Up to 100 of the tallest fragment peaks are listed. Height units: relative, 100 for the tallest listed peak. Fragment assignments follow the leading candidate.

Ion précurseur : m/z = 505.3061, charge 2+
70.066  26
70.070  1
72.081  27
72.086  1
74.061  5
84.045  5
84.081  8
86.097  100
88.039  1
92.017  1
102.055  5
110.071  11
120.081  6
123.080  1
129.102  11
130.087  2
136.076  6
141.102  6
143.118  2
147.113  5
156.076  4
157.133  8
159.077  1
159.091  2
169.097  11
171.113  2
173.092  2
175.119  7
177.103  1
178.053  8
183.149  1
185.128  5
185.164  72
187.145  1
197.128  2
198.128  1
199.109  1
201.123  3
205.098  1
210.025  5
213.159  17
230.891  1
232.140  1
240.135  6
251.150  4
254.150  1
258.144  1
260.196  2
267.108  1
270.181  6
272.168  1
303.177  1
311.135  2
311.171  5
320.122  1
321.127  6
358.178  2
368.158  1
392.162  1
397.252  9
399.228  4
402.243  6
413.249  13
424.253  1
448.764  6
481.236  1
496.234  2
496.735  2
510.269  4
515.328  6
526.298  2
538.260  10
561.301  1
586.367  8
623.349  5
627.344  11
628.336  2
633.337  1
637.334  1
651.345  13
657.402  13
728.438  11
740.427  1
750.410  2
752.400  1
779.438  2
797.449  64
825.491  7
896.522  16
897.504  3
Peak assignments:
imm. V 72.081
imm. T 74.061
imm. E-H2O 84.045
imm. K-NH3 84.081
imm. L/I 86.097
imm. E 102.055
imm. H 110.071
y1-H2O 129.102
y1-NH3 130.087
int(GL-CO) 143.118
y1 147.113
int(GL) 171.113
a2 185.164
b2 213.159
int(HL) 251.150
y2 260.196
int(EH) 267.108
b3 270.181
int(TEH) 368.158
y3 397.252
y7 2+ 399.228
y8 2+ 448.764
int(LTEH) 481.236
y4 526.298
y5 627.344
y6 740.427
b7 750.410
y7-H2O 779.438
y7 797.449
y8 896.522
Top candidate: IVGLTEHLK (0.99)
Elemental formula: C46H80N12O13 | Calculated mass: 1008.5968 Da | Explained intensity: 61% | Bond coverage: 8 of 8 | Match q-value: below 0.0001 | From protein: Small ribosomal subunit protein uS15 (rpsO, A0A9R0UBK1) | Protein's organism: Amycolatopsis mediterranei | Measured neutral mass: 1008.598 Da

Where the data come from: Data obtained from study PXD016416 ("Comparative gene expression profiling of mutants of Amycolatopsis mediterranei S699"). Species of origin: Amycolatopsis mediterranei S699. Proteins were digested with trypsin. Mass spectrometer: Q Exactive.